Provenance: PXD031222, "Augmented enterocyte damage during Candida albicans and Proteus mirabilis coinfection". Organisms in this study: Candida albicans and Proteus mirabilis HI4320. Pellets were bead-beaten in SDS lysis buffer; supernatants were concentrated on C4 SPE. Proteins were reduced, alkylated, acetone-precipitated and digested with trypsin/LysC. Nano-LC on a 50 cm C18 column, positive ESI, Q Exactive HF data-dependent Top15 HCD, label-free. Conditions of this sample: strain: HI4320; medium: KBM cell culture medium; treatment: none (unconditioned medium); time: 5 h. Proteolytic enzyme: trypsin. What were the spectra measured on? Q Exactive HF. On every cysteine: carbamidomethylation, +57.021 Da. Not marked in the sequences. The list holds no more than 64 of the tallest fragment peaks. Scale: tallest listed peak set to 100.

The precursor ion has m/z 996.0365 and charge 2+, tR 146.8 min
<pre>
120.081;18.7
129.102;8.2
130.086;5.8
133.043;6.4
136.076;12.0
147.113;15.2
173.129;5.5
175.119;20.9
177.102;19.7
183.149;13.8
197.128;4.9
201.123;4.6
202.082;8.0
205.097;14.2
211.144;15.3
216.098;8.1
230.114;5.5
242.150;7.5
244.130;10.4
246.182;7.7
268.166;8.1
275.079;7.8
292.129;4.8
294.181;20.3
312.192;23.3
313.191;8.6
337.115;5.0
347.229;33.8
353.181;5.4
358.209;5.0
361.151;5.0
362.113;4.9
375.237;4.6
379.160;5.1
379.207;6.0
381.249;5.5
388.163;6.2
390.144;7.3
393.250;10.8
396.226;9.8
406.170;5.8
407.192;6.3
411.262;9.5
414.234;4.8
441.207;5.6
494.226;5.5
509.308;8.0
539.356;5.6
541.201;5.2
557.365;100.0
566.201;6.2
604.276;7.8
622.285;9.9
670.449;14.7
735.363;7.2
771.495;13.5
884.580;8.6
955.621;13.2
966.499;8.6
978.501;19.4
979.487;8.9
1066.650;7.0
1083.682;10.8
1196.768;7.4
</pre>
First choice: GFSNCTQIQALTLPITVK (99%)
Mods: only the fixed ones | Explained intensity: 67% | Protein match: ATP-dependent RNA helicase RhlB (rhlB, B4F1V3) | Protein's organism: Proteus mirabilis
Ion assignments: 147.113 [y1], 246.182 [y2], 347.229 [y3], 557.365 [y5], 670.449 [y6], 771.495 [y7], 884.580 [y8], 955.621 [y9], 1083.682 [y10], 1196.768 [y11], 205.097 [b2], 292.129 [b3], 406.170 [b4], 566.201 [b5], 129.102 [y1-H2O], 130.086 [y1-NH3], 539.356 [y5-H2O], 1066.650 [y10-NH3], 388.163 [b4-H2O], 177.102 [a2], 173.129 [int TV-CO], 183.149 [int LP-CO], 201.123 [int TV], 202.082 [int SN], 211.144 [int LP], 230.114 [int TQ], 242.150 [int QI], 275.079 [int NC], 294.181 [int TLP-H2O], 312.192 [int TLP], 362.113 [int SNC], 390.144 [int CTQ], 411.262 [int PITV], 414.234 [int QALT], 120.081 [immonium F], 133.043 [immonium C(cam)]